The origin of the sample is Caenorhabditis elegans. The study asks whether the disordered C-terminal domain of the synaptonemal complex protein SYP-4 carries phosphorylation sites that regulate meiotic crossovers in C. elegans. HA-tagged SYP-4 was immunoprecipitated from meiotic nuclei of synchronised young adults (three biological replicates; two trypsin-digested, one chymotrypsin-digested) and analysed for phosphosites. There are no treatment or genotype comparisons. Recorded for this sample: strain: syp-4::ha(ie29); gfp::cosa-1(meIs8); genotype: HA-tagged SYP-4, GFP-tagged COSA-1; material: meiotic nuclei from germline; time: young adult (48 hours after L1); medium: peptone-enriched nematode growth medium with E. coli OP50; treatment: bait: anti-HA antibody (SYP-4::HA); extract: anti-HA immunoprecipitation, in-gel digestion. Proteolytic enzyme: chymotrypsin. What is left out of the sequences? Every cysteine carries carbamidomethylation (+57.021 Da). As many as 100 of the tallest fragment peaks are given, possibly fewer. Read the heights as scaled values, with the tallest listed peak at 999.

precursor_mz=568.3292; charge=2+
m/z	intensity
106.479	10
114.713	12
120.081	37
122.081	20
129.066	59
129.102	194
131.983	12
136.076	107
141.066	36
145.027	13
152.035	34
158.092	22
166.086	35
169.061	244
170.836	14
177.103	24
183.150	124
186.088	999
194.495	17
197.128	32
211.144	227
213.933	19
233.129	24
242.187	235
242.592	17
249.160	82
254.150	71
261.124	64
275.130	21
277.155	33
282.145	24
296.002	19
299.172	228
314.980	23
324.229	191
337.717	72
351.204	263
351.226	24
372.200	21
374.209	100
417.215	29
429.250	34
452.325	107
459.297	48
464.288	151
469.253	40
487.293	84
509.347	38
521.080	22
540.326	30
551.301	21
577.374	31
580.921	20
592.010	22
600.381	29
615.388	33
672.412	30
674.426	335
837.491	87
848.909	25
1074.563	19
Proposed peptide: GQIYPILKGF
Match confidence: 99%
Also possible: none
Modifications: none
Monoisotopic mass: 1134.6437 Da
Error: +0.1 ppm
Cleavages seen: 7 of 9
From protein: TATA-box-binding protein (tbp-1, P32085)
Organism: Caenorhabditis elegans
Matched peaks:
immonium F 120.08
immonium Y 136.08
a2 158.09
y1 166.09
b2-NH3 169.06
int PI-CO 183.15
b2 186.09
int PI 211.14
int YP-CO 233.13
int LK 242.19
int IY-CO 249.16
int YP 261.12
int IY 277.16
b3-NH3 282.15
b3 299.17
int PIL 324.23
y6^2 337.72
y3 351.20
int IYP 374.21
int PILK 452.33
y4 464.29
int IYPI 487.29
int PILKG 509.35
y5 577.37
y6 674.43
y7 837.49